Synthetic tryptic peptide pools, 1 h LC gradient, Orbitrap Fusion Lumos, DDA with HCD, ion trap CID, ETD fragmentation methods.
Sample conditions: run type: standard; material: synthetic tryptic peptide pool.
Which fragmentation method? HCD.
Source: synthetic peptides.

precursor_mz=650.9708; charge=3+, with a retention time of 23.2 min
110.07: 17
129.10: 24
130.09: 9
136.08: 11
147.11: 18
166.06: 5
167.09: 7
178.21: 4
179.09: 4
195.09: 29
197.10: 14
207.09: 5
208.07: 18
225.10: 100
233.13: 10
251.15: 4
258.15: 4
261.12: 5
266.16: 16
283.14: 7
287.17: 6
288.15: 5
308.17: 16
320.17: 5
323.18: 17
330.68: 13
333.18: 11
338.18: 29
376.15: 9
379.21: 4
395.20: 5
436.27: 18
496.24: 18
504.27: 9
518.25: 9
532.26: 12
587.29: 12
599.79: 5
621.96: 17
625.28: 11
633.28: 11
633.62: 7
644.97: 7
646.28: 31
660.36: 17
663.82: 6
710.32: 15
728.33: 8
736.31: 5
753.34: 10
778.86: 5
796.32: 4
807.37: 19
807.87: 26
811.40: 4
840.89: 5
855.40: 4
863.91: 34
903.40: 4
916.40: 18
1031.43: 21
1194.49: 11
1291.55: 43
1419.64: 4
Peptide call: SHLGHKPYDYQEYGEK
Probability: 99%
Next best: none in contention
Calculated mass: 1949.8908 Da | Matched intensity: 89% | Cleavages seen: 14 of 15
Fragment assignments:
* 110.07 = Imm-H
* 129.10 = y1-H2O
* 130.09 = y1-NH3
* 136.08 = Imm-Y
* 147.11 = y1
* 167.09 = y3++
* 195.09 = int(GH)
* 197.10 = a2
* 207.09 = b2-H2O
* 225.10 = b2
* 233.13 = int(PY-CO)
* 251.15 = int(HL)
* 258.15 = y2-H2O
* 261.12 = int(PY)
* 266.16 = int(HK)
* 308.17 = int(HLG)
* 320.17 = b3-H2O
* 323.18 = int(GHK)
* 330.68 = b6++
* 333.18 = y3
* 338.18 = b3
* 376.15 = int(PYD)
* 379.21 = b7++
* 395.20 = b4
* 436.27 = int(LGHK)
* 496.24 = y4
* 504.27 = a5
* 518.25 = b9++
* 532.26 = b5
* 599.79 = b10++
* 621.96 = y15+++
* 625.28 = y5
* 644.97 = parent-H2O+++
* 646.28 = y10++
* 660.36 = b6
* 663.82 = b11++
* 710.32 = y11++
* 728.33 = b12++
* 736.31 = y6-NH3
* 753.34 = y6
* 778.86 = y12++
* 796.32 = int(PYDYQE)
* 807.37 = y13++
* 807.87 = y13++ M+1
* 863.91 = y14++
* 916.40 = y7
* 1031.43 = y8
* 1194.49 = y9
* 1291.55 = y10
* 1419.64 = y11